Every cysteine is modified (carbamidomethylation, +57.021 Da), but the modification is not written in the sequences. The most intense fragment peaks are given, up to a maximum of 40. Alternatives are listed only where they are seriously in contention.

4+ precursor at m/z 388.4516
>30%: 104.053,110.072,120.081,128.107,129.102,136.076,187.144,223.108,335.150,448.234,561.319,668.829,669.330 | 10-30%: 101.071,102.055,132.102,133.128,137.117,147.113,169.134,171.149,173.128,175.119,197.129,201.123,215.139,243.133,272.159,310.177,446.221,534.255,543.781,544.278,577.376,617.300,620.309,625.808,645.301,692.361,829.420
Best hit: TLSYKEHMILCR (0.99)
Modifications: only the fixed ones
Chemical formula: C67H111N19O19S2
Precursor error: +1.8 ppm
Source protein: Glutathione S-transferase C-terminal domain-containing protein (GSTCD, Q8NEC7)
Species: Homo sapiens
Measured neutral mass: 1549.777 Da
Residues the ladder does not order: T1-L2, S3-Y4, K5-E6
Fragment annotation:
imm(E) 102.055
imm(M) 104.053
imm(H) 110.072
imm(Y) 136.076
LS-CO internal 173.128
y1 175.119
a2 187.144
b2-H2O 197.129
LS internal 201.123
b2 215.139
y2 335.150
y10+++ 446.221
y3 448.234
y8++ 543.781
y8++ 13C 544.278
y4 561.319
y10++ 668.829
y10++ 13C 669.330
y5 692.361
y6 829.420

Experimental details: This one is from Homo sapiens. The sample: extract: whole proteome; method: triplex SILAC (light/medium/heavy), basic reversed-phase fractionation, Q Exactive; silac mix: light DMSO, medium lenalidomide 1 uM, heavy lenalidomide 10 uM; fraction: 09. The sample was digested using trypsin. Precursors were fragmented using HCD.